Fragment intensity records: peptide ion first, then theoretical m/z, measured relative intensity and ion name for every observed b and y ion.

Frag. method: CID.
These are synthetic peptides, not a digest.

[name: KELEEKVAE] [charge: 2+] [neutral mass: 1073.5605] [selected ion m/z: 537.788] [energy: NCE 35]
Mass, RelativeIntensity, Annotation
946.473, 759, y8+
927.515, 200, b8+
856.477, 579, b7+
817.430, 749, y7+
757.409, 390, b6+
704.346, 250, y6+
629.314, 220, b5+
575.304, 340, y5+
500.271, 250, b4+
473.740, 190, y8++
464.261, 999, b8++
446.261, 210, y4+
428.742, 270, b7++
409.219, 20, y7++
379.208, 10, b6++
371.229, 150, b3+
352.677, 10, y6++
318.166, 80, y3+
288.155, 10, y5++
258.145, 130, b2+
219.098, 430, y2+

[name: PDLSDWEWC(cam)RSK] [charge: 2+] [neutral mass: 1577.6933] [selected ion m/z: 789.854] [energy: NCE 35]
Mass, RelativeIntensity, Annotation
1432.595, 20, b11+
1366.621, 30, y10+
1345.563, 30, b10+
1253.537, 120, y9+
1189.462, 20, b9+
1166.505, 100, y8+
1051.478, 509, y7+
1029.431, 30, b8+
865.398, 170, y6+
843.352, 80, b7+
741.328, 160, y11++
736.356, 310, y5+
716.801, 50, b11++
714.309, 50, b6+
683.814, 999, y10++
673.285, 50, b10++
627.272, 80, y9++
583.756, 100, y8++
550.277, 110, y4+
528.230, 230, b5+
526.243, 80, y7++
413.203, 30, b4+
390.246, 40, y3+
326.171, 60, b3+

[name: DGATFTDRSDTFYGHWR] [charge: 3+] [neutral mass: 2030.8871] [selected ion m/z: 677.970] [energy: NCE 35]
Mass, RelativeIntensity, Annotation
1314.560, 57, b12+
1168.517, 23, y9+
1167.491, 57, b11+
1081.485, 45, y8+
1066.444, 125, b10+
966.458, 79, y7+
958.937, 34, y16++
951.417, 125, b9+
930.427, 159, y15++
929.395, 79, b16++
894.908, 613, y14++
865.410, 204, y6+
864.385, 68, b8+
844.384, 999, y13++
836.355, 193, b15++
770.850, 647, y12++
767.826, 68, b14++
739.315, 68, b13++
720.326, 238, y11++
718.342, 363, y5+
708.284, 91, b7+
662.813, 363, y10++
657.784, 329, b12++
593.257, 125, b6+
584.249, 114, b11++
555.279, 386, y4+
541.246, 79, y8++
533.725, 68, b10++
498.257, 148, y3+
492.209, 57, b5+
483.733, 170, y7++
476.212, 68, b9++
433.209, 91, y6++
361.198, 102, y2+
359.675, 68, y5++
345.140, 102, b4+
278.143, 34, y4++
249.632, 68, y3++
244.093, 68, b3+

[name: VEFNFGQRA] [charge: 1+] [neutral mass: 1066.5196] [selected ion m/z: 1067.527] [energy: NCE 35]
Mass, RelativeIntensity, Annotation
978.479, 230, b8+
839.416, 999, y7+
822.378, 120, b7+
694.320, 20, b6+
692.347, 20, y6+
637.298, 50, b5+
578.305, 50, y5+
490.230, 10, b4+
431.236, 20, y4+
376.187, 10, b3+

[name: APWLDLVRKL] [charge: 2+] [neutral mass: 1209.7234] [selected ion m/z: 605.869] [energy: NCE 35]
Mass, RelativeIntensity, Annotation
1079.636, 20, b9+
1042.641, 310, y8+
951.541, 210, b8+
856.561, 450, y7+
795.440, 90, b7+
743.477, 709, y6+
696.372, 80, b6+
628.450, 460, y5+
583.287, 340, b5+
570.350, 999, y9++
540.322, 679, b9++
521.824, 509, y8++
515.366, 200, y4+
476.274, 80, b8++
468.261, 150, b4+
428.784, 30, y7++
416.298, 240, y3+
372.242, 20, y6++
355.176, 250, b3+
260.197, 60, y2+

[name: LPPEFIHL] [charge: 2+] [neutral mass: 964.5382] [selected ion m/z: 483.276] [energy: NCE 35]
Mass, RelativeIntensity, Annotation
852.461, 30, y7+
755.409, 999, y6+
697.392, 20, b6+
658.356, 10, y5+
584.308, 20, b5+
529.313, 20, y4+
437.239, 20, b4+
426.734, 939, y7++
417.729, 130, b7++
382.245, 10, y3+
378.208, 270, y6++
269.161, 30, y2+
211.144, 260, b2+

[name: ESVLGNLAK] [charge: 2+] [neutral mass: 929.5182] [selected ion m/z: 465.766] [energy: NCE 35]
Mass, RelativeIntensity, Annotation
784.420, 10, b8+
714.451, 40, y7+
615.382, 230, y6+
502.298, 999, y5+
445.277, 70, y4+
429.234, 40, b4+
401.245, 30, y8++
357.729, 70, y7++
331.234, 60, y3+
316.150, 30, b3+
251.653, 30, y5++
218.150, 70, y2+
217.082, 10, b2+
147.113, 50, y1+

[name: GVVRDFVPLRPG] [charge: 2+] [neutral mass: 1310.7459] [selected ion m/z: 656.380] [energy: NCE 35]
Mass, RelativeIntensity, Annotation
1139.668, 20, b10+
983.567, 120, b9+
900.494, 180, y8+
785.467, 360, y7+
773.430, 360, b7+
674.362, 40, b6+
638.398, 190, y6+
627.870, 30, y11++
618.864, 40, b11++
578.335, 50, y10++
570.338, 999, b10++
539.330, 380, y5+
528.801, 70, y9++
527.294, 300, b5+
492.287, 10, b9++
442.277, 10, y4+
435.745, 30, b8++
412.267, 60, b4+
329.193, 20, y3+

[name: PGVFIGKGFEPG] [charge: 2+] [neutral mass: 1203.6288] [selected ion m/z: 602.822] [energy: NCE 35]
Mass, RelativeIntensity, Annotation
1107.583, 30, y11+
1050.562, 40, y10+
1032.551, 999, b10+
951.493, 230, y9+
903.509, 110, b9+
804.425, 210, y8+
756.440, 20, b8+
699.419, 100, b7+
691.341, 460, y7+
634.320, 50, y6+
571.324, 110, b6+
565.306, 130, b11++
554.295, 30, y11++
525.785, 30, y10++
516.779, 60, b10++
514.302, 230, b5+
506.225, 30, y5+
401.218, 160, b4+
302.135, 20, y3+
254.150, 120, b3+
173.092, 90, y2+

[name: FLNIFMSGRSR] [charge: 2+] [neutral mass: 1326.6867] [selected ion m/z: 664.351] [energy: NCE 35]
Mass, RelativeIntensity, Annotation
1180.625, 178, y10+
1153.582, 357, b10+
1067.542, 321, y9+
1066.550, 285, b9+
953.499, 250, y8+
910.449, 71, b8+
853.428, 357, b7+
840.414, 714, y7+
766.396, 107, b6+
693.346, 357, y6+
635.355, 714, b5+
590.816, 714, y10++
577.295, 214, b10++
562.306, 357, y5+
534.274, 714, y9++
533.779, 214, b9++
488.287, 392, b4+
477.253, 357, y8++
475.274, 143, y4+
420.711, 178, y7++
418.252, 71, y3+
375.203, 999, b3+
347.177, 143, y6++
262.151, 214, y2+
261.160, 357, b2+